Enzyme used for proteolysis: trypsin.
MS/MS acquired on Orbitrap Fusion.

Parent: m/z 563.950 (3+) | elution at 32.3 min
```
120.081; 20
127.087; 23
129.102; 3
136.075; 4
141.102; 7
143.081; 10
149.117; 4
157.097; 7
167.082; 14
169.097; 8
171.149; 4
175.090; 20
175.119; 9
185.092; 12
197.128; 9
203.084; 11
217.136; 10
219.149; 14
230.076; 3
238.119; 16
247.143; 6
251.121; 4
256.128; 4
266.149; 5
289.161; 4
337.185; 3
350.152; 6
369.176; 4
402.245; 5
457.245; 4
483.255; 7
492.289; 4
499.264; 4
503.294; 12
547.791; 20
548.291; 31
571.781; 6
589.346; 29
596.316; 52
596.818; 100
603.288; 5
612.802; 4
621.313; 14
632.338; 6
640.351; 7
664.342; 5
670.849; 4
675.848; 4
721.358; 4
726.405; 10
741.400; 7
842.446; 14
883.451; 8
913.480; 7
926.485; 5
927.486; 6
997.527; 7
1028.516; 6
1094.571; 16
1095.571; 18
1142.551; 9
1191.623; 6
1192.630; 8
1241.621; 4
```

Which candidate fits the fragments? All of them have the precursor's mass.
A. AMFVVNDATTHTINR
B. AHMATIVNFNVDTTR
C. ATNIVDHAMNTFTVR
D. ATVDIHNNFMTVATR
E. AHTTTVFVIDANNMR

AMFVVNDATTHTINR, candidate A.

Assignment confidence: high
Interpreted peaks: 120.081 is immonium F | 175.090 is a2 | 175.119 is y1 | 203.084 is b2 | 289.161 is y2 | 350.152 is b3 | 402.245 is y3 | 457.245 is y8++ | 503.294 is y4 | 548.291 is b5 | 571.781 is y10++ | 612.802 is y11-NH3++ | 621.313 is y11++ | 640.351 is y5 | 670.849 is y12++ | 741.400 is y6 | 842.446 is y7 | 913.480 is y8 | 1028.516 is y9 | 1142.551 is y10 | 1241.621 is y11